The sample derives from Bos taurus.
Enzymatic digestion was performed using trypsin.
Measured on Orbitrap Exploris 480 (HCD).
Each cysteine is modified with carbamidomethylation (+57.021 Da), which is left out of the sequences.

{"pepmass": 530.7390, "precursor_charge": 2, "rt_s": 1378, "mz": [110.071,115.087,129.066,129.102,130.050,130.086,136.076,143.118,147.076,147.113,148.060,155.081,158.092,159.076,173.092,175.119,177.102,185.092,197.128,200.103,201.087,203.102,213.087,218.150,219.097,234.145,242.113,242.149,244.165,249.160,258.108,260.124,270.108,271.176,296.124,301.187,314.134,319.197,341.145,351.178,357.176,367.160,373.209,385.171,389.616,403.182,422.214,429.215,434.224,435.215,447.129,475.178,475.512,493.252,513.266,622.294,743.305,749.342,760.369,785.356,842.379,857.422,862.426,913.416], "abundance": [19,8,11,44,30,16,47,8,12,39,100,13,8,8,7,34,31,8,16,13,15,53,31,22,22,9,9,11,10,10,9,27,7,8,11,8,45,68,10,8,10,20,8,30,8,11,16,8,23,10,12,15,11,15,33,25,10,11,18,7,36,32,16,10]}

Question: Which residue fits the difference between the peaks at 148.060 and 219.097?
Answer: With a residue mass of 71.037, alanine (A) matches the gap of 71.037.

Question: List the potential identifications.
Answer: VGGHAAEYGAE (prob. 0.99)

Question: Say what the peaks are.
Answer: 110.071 Imm-H | 129.102 a2 | 130.050 y1-H2O | 136.076 Imm-Y | 148.060 y1 | 201.087 y2-H2O | 219.097 y2 | 258.108 y3-H2O | 351.178 b4 | 422.214 b5 | 493.252 b6 | 622.294 b7 | 785.356 b8 | 842.379 b9 | 913.416 b10

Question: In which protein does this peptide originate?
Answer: Hemoglobin subunit alpha (HBA, P01966), residues 18 to 28; number of other genes with the same peptide: 1.

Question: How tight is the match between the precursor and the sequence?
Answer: Computed m/z 530.7383, giving +1.2 ppm error.